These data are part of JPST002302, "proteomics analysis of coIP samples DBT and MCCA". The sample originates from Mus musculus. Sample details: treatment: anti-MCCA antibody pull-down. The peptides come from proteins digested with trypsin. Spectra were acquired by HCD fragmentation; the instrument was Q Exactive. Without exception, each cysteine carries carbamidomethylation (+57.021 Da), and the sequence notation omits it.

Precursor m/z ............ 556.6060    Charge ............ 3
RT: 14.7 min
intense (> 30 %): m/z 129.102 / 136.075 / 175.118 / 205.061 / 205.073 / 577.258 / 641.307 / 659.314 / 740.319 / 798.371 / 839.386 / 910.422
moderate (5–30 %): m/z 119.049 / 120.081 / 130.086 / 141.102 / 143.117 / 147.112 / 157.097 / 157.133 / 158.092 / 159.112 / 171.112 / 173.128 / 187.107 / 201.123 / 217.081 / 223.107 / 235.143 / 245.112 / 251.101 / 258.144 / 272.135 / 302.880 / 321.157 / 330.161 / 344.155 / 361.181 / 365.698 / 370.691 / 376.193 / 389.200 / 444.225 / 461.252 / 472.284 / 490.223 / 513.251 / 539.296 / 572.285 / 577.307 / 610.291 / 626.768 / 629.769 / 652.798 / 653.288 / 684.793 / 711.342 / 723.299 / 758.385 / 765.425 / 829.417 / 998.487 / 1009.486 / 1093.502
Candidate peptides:
1. [Formyl]-KMGVQSVAVYSEADR, probability 75%
Measured neutral mass: 1666.796 Da
Identified fragments:
Imm-Y: 136.075
y6: 740.319
y5: 577.258
y1: 175.118
a1: 129.102
y8: 910.422
y7: 839.386
b6-H2O: 641.307
b6: 659.314
b8: 829.417
b7: 758.385
y3: 361.181
VA-CO internal: 143.117
y4: 490.223
b6-H2O^2: 321.157
b4: 444.225
SV internal: 187.107
VA internal: 171.112
b5: 572.285
y1-NH3: 158.092
YS internal: 251.101
b6^2: 330.161
y3-NH3: 344.155
YS-CO internal: 223.107
b1: 157.097
b7-H2O^2: 370.691
SV-CO internal: 159.112
SVA internal: 258.144
SE internal: 217.081
y2-H2O: 272.135
y9: 1009.486